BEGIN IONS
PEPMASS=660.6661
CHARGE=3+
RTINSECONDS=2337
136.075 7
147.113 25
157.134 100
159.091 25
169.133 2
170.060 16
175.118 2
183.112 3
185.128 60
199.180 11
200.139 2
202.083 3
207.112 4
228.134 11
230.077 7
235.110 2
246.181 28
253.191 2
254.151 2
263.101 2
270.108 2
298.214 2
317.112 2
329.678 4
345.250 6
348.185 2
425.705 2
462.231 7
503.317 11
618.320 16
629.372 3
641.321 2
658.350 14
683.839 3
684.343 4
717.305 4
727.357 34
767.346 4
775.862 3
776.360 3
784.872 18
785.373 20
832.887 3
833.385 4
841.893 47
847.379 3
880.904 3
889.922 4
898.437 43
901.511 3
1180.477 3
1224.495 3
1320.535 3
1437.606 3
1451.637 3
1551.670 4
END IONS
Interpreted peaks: 147.113 y1; 157.134 a2; 185.128 b2; 200.139 internal LN-CO; 202.083 internal ND-CO; 228.134 internal LN; 230.077 internal ND; 246.181 y2; 263.101 internal DF; 298.214 b3; 345.250 y3; 503.317 y5; 618.320 y12(2+); 683.839 y13(2+); 684.343 y13(2+) 13C; 727.357 y14(2+); 775.862 y15-H2O(2+); 776.360 y15-NH3(2+); 784.872 y15(2+); 785.373 y15(2+) 13C; 832.887 y16-H2O(2+); 833.385 y16-NH3(2+); 841.893 y16(2+); 889.922 y17-NH3(2+); 898.437 y17(2+)
Peptide candidates:
#1 ALLNDSMGGRDFAEGTVVK: near certain
Mods: none
Formula: C84H138N24O29S
Monoisotopic mass: 1978.9782 Da
Explained intensity: 75%
Cleavages seen: 10 of 18
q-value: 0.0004
Protein match: 30S ribosomal protein S1 (CCNA_03702, A0A0H3CCW5)
Protein positions: 16-34
Species: Caulobacter vibrioides
Peptide ends: one end was not made by the enzyme

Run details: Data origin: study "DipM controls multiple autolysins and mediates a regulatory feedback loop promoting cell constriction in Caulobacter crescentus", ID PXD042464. Species sampled: Caulobacter vibrioides. Conditions of this sample: strain: NA1000 derivative; material: cells; extract: anti-FLAG co-immunoprecipitation after formaldehyde crosslinking. Enzymatic digestion was performed using trypsin. Instrument used: Q Exactive Plus. Fragmentation used: HCD.